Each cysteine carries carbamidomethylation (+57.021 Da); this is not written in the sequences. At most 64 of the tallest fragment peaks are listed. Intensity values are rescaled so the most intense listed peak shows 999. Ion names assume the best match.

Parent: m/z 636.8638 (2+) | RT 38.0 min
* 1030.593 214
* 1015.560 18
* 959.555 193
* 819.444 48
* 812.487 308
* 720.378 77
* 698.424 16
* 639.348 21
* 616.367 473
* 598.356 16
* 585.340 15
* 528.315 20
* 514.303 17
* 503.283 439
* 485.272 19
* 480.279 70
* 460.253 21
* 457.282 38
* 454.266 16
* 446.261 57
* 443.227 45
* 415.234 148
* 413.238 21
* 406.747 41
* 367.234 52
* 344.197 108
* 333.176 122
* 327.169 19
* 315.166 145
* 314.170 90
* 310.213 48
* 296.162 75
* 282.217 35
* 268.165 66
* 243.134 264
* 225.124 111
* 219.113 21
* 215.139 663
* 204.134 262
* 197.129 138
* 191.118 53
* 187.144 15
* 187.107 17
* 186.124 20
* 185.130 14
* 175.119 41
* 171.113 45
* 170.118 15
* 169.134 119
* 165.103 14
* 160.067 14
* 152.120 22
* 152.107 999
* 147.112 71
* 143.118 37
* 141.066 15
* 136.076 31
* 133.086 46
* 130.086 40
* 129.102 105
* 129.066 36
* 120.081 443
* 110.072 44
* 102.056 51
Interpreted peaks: 147.112 (y1 +K) | 204.134 (y2 +G) | 333.176 (y3 +E) | 446.261 (y4 +L) | 503.283 (y5 +G) | 616.367 (y6 +L) | 812.487 (y7 +K[Crotonyl]) | 406.747 (y7++) | 959.555 (y8 +F) | 480.279 (y8++) | 1030.593 (y9 +A) | 243.134 (b2 +EL) | 314.170 (b3 +A) | 129.102 (y1-H2O) | 130.086 (y1-NH3) | 186.124 (y2-H2O) | 187.107 (y2-NH3) | 315.166 (y3-H2O) | 485.272 (y5-H2O) | 598.356 (y6-H2O) | 225.124 (b2-H2O) | 296.162 (b3-H2O) | 443.227 (b4-H2O) | 639.348 (b5-H2O) | 102.056 (a1) | 215.139 (a2) | 143.118 (LG-CO internal) | 171.113 (LG internal) | 185.130 (LA internal) | 191.118 (AF-CO internal) | 219.113 (AF internal) | 282.217 (K[Crotonyl]L-CO internal) | 310.213 (K[Crotonyl]L internal) | 344.197 (FK[Crotonyl] internal) | 367.234 (K[Crotonyl]LG internal) | 413.238 (LGLE internal) | 415.234 (AFK[Crotonyl] internal) | 457.282 (FK[Crotonyl]L internal) | 514.303 (FK[Crotonyl]LG internal) | 528.315 (LAFK[Crotonyl] internal) | 120.081 (immonium F)
Top candidate: ELAFK[Crotonyl]LGLEGK
Chance of being right: 99%
Modified residues: crotonylation on K5; Elemental formula: C60H97N13O17; Error: +0.4 ppm; Matched intensity: 73%; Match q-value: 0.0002; Source protein: Succinate--CoA ligase [ADP-forming] subunit beta (sucC, P0A838); Measured neutral mass: 1271.713 Da; Order taken from the database: E1-L2

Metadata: organism=Escherichia coli. The sample was digested using trypsin. Acquired on Q Exactive with HCD.